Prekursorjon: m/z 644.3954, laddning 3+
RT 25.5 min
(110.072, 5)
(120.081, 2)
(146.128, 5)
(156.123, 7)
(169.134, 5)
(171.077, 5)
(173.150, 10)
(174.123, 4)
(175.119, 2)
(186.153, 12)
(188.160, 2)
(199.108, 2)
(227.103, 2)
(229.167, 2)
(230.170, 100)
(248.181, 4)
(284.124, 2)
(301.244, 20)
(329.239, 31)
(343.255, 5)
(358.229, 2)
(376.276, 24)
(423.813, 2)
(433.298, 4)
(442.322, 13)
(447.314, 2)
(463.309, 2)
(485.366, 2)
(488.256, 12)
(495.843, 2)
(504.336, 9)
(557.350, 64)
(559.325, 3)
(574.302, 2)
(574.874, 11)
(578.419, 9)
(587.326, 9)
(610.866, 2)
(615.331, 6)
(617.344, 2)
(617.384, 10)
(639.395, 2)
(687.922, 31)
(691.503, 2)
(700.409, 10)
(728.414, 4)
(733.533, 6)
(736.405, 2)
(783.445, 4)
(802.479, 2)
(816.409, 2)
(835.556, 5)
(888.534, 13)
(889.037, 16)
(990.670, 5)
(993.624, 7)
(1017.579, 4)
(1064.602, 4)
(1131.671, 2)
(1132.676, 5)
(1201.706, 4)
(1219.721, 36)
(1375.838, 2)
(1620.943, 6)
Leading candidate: (tmt)-VLDPEGTGSIK(tmt)K(tmt)
Probability correct: 99%
Modifications: a TMT 6/10/11-plex tag on the N-terminus, a TMT 6/10/11-plex tag on K11 and a TMT 6/10/11-plex tag on K12
Elemental formula: C78[13C]12H154N17[15N]3O25
Mass error: -3.3 ppm
Share of listed intensity explained: 53%
Protein: Myosin regulatory light chain 2, skeletal muscle isoform A (mylpfa, O93409)
Location: 107-118
Protein's organism: Danio rerio
Order not shown by the fragments: G6-T7, G8-S9
Interpreted peaks:
  376.28 y1
  733.53 y2
  423.81 y3++
  990.67 y5
  495.84 y5++
  574.87 y7++
  639.40 y8++
  687.92 y9++
  329.24 b1
  442.32 b2
  557.35 b3
  783.45 b5
  301.24 a1
  284.12 int. PEG
  230.17 whole tag

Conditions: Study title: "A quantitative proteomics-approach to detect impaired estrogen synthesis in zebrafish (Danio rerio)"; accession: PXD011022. Origin (species): Danio rerio. Recorded for this sample: material: testis; time: 21 days exposure. Digestion protease: trypsin. Mass spectrometer: Q Exactive.